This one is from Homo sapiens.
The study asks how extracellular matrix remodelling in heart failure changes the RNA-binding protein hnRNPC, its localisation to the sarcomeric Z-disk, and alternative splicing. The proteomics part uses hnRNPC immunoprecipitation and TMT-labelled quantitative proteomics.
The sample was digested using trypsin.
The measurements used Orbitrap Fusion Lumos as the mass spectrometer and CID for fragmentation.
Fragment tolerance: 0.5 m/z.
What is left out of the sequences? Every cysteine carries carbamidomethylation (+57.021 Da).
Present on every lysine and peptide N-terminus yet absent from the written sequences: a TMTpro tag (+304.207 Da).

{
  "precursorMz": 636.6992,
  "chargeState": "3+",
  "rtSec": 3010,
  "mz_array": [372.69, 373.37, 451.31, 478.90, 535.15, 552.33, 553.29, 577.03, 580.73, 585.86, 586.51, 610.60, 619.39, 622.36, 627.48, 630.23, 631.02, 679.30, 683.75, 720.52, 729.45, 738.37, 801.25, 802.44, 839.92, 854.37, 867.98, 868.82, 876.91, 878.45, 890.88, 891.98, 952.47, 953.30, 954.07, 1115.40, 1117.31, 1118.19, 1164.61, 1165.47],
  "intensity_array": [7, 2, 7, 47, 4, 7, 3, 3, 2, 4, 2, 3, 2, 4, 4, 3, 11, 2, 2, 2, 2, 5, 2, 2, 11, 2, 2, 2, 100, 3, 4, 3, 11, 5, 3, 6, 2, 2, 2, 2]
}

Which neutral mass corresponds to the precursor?
Subtract 1.00728 from the m/z and multiply the result by 3: 1907.076 Da.

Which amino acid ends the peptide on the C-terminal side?
Lysine [K].

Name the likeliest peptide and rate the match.
#1 GRPEPDITWTK (prob. 0.99)

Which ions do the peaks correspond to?
372.69: b4^2+ | 451.31: y1 | 478.90: b6^2+ | 552.33: y2 | 585.86: b8^2+ | 631.02: p-H2O^3+ | 729.45: b10^2+ | 738.37: y3 | 952.47: y5 | 953.30: y5 iso1 | 1164.61: y7

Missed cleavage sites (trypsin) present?
None were missed.